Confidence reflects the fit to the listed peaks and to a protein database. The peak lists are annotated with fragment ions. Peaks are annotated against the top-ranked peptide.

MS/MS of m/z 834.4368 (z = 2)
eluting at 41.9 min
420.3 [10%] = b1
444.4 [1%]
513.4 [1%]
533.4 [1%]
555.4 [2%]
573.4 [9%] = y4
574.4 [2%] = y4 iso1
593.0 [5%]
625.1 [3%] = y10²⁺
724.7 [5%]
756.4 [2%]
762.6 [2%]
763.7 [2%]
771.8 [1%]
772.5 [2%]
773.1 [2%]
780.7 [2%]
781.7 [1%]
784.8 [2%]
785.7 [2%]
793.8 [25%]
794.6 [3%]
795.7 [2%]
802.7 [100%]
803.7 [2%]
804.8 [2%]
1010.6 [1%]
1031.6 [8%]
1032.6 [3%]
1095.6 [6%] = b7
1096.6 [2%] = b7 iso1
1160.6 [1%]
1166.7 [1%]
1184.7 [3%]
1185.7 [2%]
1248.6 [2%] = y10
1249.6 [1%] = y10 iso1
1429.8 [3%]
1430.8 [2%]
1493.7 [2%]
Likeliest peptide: [iTRAQ8plex]-DLTQM[Oxidation]ADELRR (prob. 0.90)
Precursor mass error: -1.5 ppm
Explained intensity: 15%
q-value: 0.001
Protein match: N-terminal amino-acid N(alpha)-acetyltransferase NatA (Naa10, D3ZUQ2)
Residues: 135-145

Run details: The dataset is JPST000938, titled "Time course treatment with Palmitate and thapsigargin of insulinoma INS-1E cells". This sample is of Rattus rattus origin. The sample: material: INS-1E insulinoma cells; strain: INS-1E. The protease here was trypsin. Mass spectrometer: LTQ Orbitrap Velos. Fragmentation method: CID. MS2 resolution: low (0.5 m/z tolerance).